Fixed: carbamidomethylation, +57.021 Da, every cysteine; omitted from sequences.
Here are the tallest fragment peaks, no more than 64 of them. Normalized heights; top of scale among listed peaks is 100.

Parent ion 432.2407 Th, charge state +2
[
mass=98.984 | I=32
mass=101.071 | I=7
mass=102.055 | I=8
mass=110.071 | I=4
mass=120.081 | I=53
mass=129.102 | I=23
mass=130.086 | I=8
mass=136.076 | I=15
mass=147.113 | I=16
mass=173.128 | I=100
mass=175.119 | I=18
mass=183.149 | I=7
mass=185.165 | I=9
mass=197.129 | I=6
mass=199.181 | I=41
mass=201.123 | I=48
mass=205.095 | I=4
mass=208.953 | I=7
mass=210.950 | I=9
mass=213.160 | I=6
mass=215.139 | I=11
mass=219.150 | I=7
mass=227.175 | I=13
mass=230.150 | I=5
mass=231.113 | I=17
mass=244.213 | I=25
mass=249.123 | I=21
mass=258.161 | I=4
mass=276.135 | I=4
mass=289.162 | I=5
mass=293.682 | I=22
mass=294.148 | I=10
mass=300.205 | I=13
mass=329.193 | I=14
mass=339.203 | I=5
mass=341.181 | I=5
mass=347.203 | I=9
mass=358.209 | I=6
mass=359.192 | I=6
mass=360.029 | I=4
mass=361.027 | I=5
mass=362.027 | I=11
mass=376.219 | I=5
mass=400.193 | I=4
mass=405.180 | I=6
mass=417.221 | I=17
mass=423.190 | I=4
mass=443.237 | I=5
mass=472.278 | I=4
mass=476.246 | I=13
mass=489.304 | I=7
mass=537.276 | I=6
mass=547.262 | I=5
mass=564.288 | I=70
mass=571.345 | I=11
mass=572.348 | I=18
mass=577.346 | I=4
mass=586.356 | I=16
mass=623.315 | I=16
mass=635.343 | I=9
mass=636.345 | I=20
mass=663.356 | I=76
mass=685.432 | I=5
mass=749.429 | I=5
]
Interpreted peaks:
- y1 +R, 175.119
- y2 +N, 289.162
- y3 +Q, 417.221
- y4 +F, 564.288
- y5 +V, 663.356
- b2 +SL, 201.123
- y3-NH3, 400.193
- y4-NH3, 547.262
- a2, 173.128
- LV-CO internal, 185.165
- LV internal, 213.160
- FQ internal, 276.135
- imm(Q), 101.071
- imm(F), 120.081
Top candidate: SLVFQNR, probability 98%
PTMs: none; Precursor error: +0.9 ppm; Backbone bonds with an ion: 5 of 6; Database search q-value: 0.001; Protein match: Rab family GTPase (EHI_042250, A0A8U0WPF2); Protein positions: 50-56; Stretches of unproven order: S1-L2

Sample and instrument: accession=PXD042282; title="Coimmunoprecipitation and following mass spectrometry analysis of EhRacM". Organism of origin: Entamoeba histolytica HM-1:IMSS. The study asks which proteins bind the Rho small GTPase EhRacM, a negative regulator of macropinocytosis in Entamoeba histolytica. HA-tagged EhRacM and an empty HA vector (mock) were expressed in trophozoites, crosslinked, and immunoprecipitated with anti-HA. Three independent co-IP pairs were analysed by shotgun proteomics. Conditions of this sample: strain: HM-1:IMSS; material: trophozoites; genotype: HA-EhRacM overexpression; treatment: DSP crosslinking; medium: BIS medium; extract: anti-HA co-immunoprecipitation eluate. Digestion protease: trypsin. The measurements were made on Orbitrap Fusion Lumos.